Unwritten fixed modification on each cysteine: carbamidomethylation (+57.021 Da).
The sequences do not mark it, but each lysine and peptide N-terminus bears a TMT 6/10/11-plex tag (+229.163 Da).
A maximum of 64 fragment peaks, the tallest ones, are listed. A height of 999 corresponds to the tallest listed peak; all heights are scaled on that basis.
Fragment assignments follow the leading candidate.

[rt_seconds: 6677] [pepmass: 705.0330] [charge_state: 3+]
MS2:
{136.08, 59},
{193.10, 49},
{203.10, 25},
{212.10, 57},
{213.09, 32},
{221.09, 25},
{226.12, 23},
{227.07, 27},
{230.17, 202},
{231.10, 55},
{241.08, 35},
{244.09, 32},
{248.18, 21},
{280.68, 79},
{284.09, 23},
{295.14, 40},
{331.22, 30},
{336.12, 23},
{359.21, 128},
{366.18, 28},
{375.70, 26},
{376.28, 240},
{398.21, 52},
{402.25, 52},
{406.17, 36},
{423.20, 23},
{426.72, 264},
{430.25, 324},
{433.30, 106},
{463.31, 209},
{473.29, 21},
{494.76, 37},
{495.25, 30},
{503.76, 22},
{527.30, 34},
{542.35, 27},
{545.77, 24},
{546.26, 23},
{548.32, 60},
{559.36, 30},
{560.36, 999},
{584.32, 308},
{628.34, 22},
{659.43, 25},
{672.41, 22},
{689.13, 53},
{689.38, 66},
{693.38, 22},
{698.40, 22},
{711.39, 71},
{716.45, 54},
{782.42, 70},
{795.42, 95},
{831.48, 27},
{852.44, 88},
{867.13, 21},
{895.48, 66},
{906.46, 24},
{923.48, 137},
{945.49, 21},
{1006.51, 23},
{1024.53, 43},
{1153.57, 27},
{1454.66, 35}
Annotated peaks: 203.10 int TE-CO, 212.10 int PN, 213.09 int TE-H2O, 226.12 int APG, 230.17 cleaved tag, 231.10 int TE, 280.68 y3 2+, 331.22 a1, 359.21 b1, 366.18 int PGPN, 376.28 y1, 402.25 a2, 423.20 int PGPNG, 430.25 b2, 463.31 y2, 527.30 b3, 542.35 y3-H2O, 560.36 y3, 584.32 b4, 659.43 y4, 716.45 y5, 795.42 b6, 831.48 y6, 852.44 b7, 895.48 a8, 906.46 b8-NH3, 923.48 b8, 1006.51 b9-H2O, 1024.53 b9, 1153.57 b10, 1454.66 b13
Top candidate: EAPGPNGATEEDGVPSK (confident, 99%)
Formula: C84[13C]8H147N21[15N]2O33
Monoisotopic mass: 2112.0741 Da
Precursor error: +1.5 ppm
Backbone bonds with an ion: 15 of 16
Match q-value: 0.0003
From protein: Choline-phosphate cytidylyltransferase A (PCYT1A, P49585)
Organism: Homo sapiens
Neutral mass: 2112.077 Da
Residues whose order the peaks leave open: P5-N6

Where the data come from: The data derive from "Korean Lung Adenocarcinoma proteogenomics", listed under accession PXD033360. Sampled organism(s): Homo sapiens. Conditions of this sample: material: lung tissue; clinical group: never-smoker lung adenocarcinoma without EGFR or ALK alteration; extract: tryptic peptides, high-pH reversed-phase fraction, global proteome; fraction: 8. Peptides were produced with trypsin as the protease. Spectra were recorded on Q Exactive using HCD fragmentation.